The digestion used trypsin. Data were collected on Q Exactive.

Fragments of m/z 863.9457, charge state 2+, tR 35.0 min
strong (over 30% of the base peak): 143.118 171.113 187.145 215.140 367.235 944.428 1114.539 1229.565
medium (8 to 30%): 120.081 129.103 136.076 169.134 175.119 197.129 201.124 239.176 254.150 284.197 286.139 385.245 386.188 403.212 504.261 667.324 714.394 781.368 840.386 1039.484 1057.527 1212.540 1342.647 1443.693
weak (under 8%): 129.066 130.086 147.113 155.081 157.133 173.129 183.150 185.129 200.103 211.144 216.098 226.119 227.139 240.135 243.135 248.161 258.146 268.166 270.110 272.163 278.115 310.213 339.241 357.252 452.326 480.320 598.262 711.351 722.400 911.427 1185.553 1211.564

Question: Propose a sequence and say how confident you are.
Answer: GLLTIN(deam)GIYNYTPMR (confidence 99%)

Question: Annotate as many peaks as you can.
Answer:
175.12	y1
403.21	y3
504.26	y4
667.32	y5
781.37	y6
944.43	y7
1114.54	y9
1229.57	y10
1342.65	y11
1443.69	y12
171.11	b2
284.20	b3
385.25	b4
386.19	y3-NH3
1211.56	y10-H2O
1212.54	y10-NH3
367.24	b4-H2O
480.32	b5-H2O
143.12	a2
357.25	a4
187.15	int(LT-CO)
197.13	int(LT-H2O)
215.14	int(LT)
278.12	int(YN)
286.14	int(IN(deam)G)
136.08	Y immonium

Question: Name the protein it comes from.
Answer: Transporter (NITMOv2_1616, A0A0K2GAS0), residues 48 to 62.

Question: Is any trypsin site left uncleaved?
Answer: Zero missed sites.